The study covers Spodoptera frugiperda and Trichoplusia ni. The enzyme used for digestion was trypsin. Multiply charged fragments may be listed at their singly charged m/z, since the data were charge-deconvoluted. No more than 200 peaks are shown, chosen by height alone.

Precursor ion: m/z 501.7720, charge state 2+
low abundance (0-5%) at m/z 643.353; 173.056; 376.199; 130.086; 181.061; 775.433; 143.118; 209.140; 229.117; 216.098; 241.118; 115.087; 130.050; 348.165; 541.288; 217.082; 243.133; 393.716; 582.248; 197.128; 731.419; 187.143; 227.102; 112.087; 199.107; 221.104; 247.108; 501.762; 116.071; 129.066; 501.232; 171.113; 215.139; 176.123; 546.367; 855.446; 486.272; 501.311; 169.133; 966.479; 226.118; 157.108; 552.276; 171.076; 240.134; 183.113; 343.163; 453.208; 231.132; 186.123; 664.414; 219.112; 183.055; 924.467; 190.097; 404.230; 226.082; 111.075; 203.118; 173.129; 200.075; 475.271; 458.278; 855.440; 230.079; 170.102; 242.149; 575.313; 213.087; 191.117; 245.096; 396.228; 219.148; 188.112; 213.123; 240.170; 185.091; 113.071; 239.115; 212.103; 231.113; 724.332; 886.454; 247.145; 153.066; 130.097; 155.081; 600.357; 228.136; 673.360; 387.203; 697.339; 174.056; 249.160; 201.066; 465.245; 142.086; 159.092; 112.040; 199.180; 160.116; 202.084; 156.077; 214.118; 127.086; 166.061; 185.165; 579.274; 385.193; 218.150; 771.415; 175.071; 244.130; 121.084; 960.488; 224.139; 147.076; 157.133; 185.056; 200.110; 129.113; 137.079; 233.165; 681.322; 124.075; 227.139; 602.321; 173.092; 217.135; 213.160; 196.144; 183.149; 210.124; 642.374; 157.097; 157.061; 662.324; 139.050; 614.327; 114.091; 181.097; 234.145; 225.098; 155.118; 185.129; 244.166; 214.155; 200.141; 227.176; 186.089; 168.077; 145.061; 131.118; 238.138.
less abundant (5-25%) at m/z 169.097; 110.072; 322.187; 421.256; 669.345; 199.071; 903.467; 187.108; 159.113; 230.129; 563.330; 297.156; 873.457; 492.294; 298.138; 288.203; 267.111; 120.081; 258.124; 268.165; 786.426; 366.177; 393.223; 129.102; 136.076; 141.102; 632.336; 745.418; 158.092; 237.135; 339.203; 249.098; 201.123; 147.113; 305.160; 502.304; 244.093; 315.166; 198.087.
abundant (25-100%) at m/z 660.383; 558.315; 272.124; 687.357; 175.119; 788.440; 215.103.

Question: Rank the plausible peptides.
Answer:
* VDGAPAVAFR, probability 0.99

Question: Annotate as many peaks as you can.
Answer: 175.119 -> y1 | 322.187 -> y2 | 393.223 -> y3 | 492.294 -> y4 | 563.330 -> y5 | 660.383 -> y6 | 731.419 -> y7 | 788.440 -> y8 | 903.467 -> y9 | 215.103 -> b2 | 272.124 -> b3 | 343.163 -> b4 | 157.108 -> y1-H2O | 158.092 -> y1-NH3 | 305.160 -> y2-NH3 | 376.199 -> y3-NH3 | 475.271 -> y4-NH3 | 643.353 -> y6-NH3 | 771.415 -> y8-NH3 | 187.108 -> a2 | 244.130 -> a3 | 315.166 -> a4 | 129.066 -> internal GA | 141.102 -> internal AP-CO | 143.118 -> internal AV-CO | 145.061 -> internal DG-CO | 169.097 -> internal AP | 171.113 -> internal AV | 173.056 -> internal DG | 191.117 -> internal AF-CO | 219.112 -> internal AF | 226.118 -> internal GAP | 240.134 -> internal APA | 242.149 -> internal AVA | 244.093 -> internal DGA | 268.165 -> internal PAV | 297.156 -> internal GAPA | 339.203 -> internal APAV | 486.272 -> internal PAVAF | 112.087 -> R-NH3 immonium | 120.081 -> F immonium | 129.113 -> R immonium | 121.084 -> F immonium isotope | 170.102 -> internal AP isotope | 176.123 -> y1 isotope | 188.112 -> a2 isotope | 245.096 -> internal DGA isotope

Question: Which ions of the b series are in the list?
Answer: b2, b3 and b4.

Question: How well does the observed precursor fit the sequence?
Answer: Theoretical m/z 501.7720; mass error 0.0 ppm.

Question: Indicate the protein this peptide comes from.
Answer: Peroxisomal membrane protein PEX16 (SFRICE_031496, A0A2H1W649, Spodoptera frugiperda), residues 178 to 187 (other genes whose proteins hold it: 2).

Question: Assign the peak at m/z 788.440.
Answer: The ion observed at m/z 788.440 is y8. It represents the last 8 residues (GAPAVAFR), charge 1+.